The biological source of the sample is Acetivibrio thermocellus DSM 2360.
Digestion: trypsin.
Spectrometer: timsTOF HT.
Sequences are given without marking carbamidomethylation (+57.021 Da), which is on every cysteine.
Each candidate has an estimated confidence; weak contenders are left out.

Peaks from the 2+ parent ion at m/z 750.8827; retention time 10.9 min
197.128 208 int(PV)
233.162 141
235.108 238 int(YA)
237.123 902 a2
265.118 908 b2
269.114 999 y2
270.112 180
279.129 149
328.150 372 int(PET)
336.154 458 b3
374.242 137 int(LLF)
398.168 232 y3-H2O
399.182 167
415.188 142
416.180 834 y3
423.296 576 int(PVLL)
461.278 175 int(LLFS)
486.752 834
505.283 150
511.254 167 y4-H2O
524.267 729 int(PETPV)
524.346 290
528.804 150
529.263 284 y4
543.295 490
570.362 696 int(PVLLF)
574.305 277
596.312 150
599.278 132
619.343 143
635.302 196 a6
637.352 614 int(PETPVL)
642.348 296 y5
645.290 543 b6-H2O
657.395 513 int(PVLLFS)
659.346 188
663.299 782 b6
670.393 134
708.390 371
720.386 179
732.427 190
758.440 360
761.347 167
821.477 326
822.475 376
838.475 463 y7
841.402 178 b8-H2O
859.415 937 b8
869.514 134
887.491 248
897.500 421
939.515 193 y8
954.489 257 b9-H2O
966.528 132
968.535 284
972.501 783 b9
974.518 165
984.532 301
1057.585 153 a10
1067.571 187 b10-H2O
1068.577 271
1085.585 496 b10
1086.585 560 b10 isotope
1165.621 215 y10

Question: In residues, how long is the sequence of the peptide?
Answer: It has 13 residues.

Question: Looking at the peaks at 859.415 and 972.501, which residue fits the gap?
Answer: Gap: 113.086 | Match: leucine or isoleucine (L/I) | Residue mass: 113.084

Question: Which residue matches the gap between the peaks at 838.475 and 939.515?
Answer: Here the gap is 101.040, a match for threonine (T) with its residue mass of 101.048.

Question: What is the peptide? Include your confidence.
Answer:
#1 TYAPETPVLLFSY (prob. 0.99)

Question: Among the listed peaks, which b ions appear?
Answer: b2, b3, b6, b8, b9 and b10.

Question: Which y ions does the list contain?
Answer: y2, y3, y4, y5, y7, y8 and y10.

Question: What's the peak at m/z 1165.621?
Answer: That peak, m/z 1165.621, is y10: the last 10 residues (PETPVLLFSY), charge 1+.

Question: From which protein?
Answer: Carbohydrate binding family 6 (Cthe_2193, A3DHG6), residues 202 to 214.